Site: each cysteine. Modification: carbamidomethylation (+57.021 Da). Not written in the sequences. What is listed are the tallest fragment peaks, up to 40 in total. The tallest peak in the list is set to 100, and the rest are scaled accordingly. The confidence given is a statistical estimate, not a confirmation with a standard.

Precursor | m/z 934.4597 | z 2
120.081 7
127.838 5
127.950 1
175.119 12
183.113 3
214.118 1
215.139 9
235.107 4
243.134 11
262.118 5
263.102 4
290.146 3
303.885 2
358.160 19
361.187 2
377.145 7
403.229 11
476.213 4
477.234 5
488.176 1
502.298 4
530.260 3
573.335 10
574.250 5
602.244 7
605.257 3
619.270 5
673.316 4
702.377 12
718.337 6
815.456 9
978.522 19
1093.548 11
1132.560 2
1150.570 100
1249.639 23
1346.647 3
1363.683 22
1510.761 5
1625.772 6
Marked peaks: y1 +R (175.119), y2 +D (290.146), y3 +L (403.229), y4 +V (502.298), y5 +A (573.335), y6 +E (702.377), y7 +I (815.456), y8 +Y (978.522), y9 +D (1093.548), y10 +G (1150.570), y11 +V (1249.639), y12 +N (1363.683), y13 +F (1510.761), y14 +D (1625.772), b2 +LQ[+0.9840] (243.134), b3 +D (358.160), b5 +FN (619.270), b6 +V (718.337), y10-H2O (1132.560), y12-NH3 (1346.647), b5-NH3 (602.244), a2 (215.139), int. NV (214.118), int. DF-CO (235.107), int. FN (262.118), int. DF (263.102), int. FNV (361.187), int. DFN (377.145), int. DFNV (476.213), int. YIEA (477.234), imm. F (120.081)
ID: LQ[+0.9840]DFNVGDYIEAVLDR, confident, 98%
Modifications: deamidation on Q2
Elemental formula: C83H126N20O29
Calculated mass: 1866.9000 Da
Error: +2.6 ppm
Matched intensity: 92%
Bonds covered: 14 of 15
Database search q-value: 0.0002
Protein: Glycogen phosphorylase, brain form (PYGB, P11216)
Precursor neutral mass: 1866.905 Da
Residues whose order the peaks leave open: L1-Q2

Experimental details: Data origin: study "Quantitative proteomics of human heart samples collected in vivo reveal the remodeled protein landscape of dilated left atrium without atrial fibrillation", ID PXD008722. Sample organism: Homo sapiens. Experimental condition: material: right atrium biopsy; clinical group: mitral valve regurgitation; fraction: 8. Digestion of the proteins employed trypsin. MS instrument: Q Exactive | fragmentation: HCD.